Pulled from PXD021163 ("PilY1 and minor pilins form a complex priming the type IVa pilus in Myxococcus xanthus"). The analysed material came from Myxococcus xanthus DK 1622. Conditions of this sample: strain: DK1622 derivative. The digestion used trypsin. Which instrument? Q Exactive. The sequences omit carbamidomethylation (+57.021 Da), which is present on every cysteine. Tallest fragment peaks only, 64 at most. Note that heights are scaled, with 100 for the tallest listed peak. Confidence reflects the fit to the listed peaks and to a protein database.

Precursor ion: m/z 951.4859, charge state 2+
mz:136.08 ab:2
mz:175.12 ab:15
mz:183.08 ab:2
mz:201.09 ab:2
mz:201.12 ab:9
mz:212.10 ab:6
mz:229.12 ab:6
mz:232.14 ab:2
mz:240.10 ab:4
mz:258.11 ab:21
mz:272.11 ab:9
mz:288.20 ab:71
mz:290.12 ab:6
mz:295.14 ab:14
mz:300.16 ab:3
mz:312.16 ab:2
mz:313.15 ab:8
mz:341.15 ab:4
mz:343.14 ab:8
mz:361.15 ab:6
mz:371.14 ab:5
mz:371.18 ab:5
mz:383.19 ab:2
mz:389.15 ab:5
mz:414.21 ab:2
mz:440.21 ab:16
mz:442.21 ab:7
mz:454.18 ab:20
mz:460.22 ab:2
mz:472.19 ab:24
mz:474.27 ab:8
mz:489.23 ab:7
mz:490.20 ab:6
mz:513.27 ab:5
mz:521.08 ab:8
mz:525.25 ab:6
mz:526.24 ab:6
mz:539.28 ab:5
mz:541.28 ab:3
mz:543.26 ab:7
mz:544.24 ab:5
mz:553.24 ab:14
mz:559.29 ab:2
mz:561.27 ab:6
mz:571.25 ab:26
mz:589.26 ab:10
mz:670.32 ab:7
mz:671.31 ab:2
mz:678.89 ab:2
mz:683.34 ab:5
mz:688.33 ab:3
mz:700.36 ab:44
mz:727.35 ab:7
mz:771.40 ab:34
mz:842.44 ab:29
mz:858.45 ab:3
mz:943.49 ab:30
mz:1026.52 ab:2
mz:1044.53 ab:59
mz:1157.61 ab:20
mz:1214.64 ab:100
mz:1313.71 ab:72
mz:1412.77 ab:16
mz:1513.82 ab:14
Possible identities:
1. EAGMTVVGLTTAAPEADLR, probability 0.99
Formula: C80H136N22O29S; Calculated mass: 1900.9564 Da; Precursor error: +0.4 ppm; Matched intensity: 80%; Backbone bonds with an ion: 15 of 18; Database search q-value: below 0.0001; Protein: Beta-phosphoglucomutase (MXAN_2697, Q1D8V9); Precursor neutral mass: 1900.957 Da
Peaks accounted for:
mz:136.08 ab:2 "unassigned"
mz:175.12 ab:15 "y1"
mz:183.08 ab:2 "b2-H2O"
mz:201.09 ab:2 "b2"
mz:201.12 ab:9 "TV internal"
mz:212.10 ab:6 "unassigned"
mz:229.12 ab:6 "DL internal"
mz:232.14 ab:2 "unassigned"
mz:240.10 ab:4 "b3-H2O"
mz:258.11 ab:21 "b3"
mz:272.11 ab:9 "GMT-H2O internal"
mz:288.20 ab:71 "y2"
mz:290.12 ab:6 "GMT internal"
mz:295.14 ab:14 "unassigned"
mz:300.16 ab:3 "ADL internal"
mz:312.16 ab:2 "unassigned"
mz:313.15 ab:8 "unassigned"
mz:341.15 ab:4 "unassigned"
mz:343.14 ab:8 "unassigned"
mz:361.15 ab:6 "a4"
mz:371.14 ab:5 "b4-H2O"
mz:371.18 ab:5 "unassigned"
mz:383.19 ab:2 "unassigned"
mz:389.15 ab:5 "b4"
mz:414.21 ab:2 "unassigned"
mz:440.21 ab:16 "unassigned"
mz:442.21 ab:7 "unassigned"
mz:454.18 ab:20 "unassigned"
mz:460.22 ab:2 "unassigned"
mz:472.19 ab:24 "b5-H2O"
mz:474.27 ab:8 "y4"
mz:489.23 ab:7 "unassigned"
mz:490.20 ab:6 "b5"
mz:513.27 ab:5 "unassigned"
mz:521.08 ab:8 "unassigned"
mz:525.25 ab:6 "unassigned"
mz:526.24 ab:6 "unassigned"
mz:539.28 ab:5 "unassigned"
mz:541.28 ab:3 "unassigned"
mz:543.26 ab:7 "unassigned"
mz:544.24 ab:5 "unassigned"
mz:553.24 ab:14 "unassigned"
mz:559.29 ab:2 "unassigned"
mz:561.27 ab:6 "a6"
mz:571.25 ab:26 "b6-H2O"
mz:589.26 ab:10 "b6"
mz:670.32 ab:7 "b7-H2O"
mz:671.31 ab:2 "unassigned"
mz:678.89 ab:2 "unassigned"
mz:683.34 ab:5 "y6-NH3"
mz:688.33 ab:3 "b7"
mz:700.36 ab:44 "y6"
mz:727.35 ab:7 "b8-H2O"
mz:771.40 ab:34 "y7"
mz:842.44 ab:29 "y8"
mz:858.45 ab:3 "unassigned"
mz:943.49 ab:30 "y9"
mz:1026.52 ab:2 "y10-H2O"
mz:1044.53 ab:59 "y10"
mz:1157.61 ab:20 "y11"
mz:1214.64 ab:100 "y12"
mz:1313.71 ab:72 "y13"
mz:1412.77 ab:16 "y14"
mz:1513.82 ab:14 "y15"